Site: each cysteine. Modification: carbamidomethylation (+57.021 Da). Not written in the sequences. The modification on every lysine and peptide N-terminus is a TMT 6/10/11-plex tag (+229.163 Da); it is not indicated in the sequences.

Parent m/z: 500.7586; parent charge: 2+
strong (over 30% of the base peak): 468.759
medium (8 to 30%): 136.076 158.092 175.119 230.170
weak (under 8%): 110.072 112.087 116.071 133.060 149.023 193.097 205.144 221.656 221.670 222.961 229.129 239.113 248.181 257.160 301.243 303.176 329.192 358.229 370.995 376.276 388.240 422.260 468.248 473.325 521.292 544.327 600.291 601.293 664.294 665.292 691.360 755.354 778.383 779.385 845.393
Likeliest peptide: GYASM[Oxidation]AR (very likely)
Theoretical neutral mass: 999.5011 Da | Measured neutral mass: 999.503 Da | Order not fixed by the main ion series: G1-A3, S4-M5
Peak annotations: {"prec-CH4SO++": 468.759, "y(1)": 175.119, "tag ion": 230.170, "imm(Y)": 136.076, "y(1)-NH3": 158.092, "y(2)-NH3": 229.129, "imm(R-NH3)": 112.087, "y(3)-CH4SO": 329.192, "a(2)": 422.260, "b(5)-CH4SO": 691.360, "b(5)": 755.354, "b(3)": 521.292}

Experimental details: Species: Oceanidesulfovibrio marinus. Sample details: run type: fraction series; strain: CS1; material: cells. The protease here was trypsin. Tandem mass spectra were obtained on Q Exactive Plus by means of HCD fragmentation.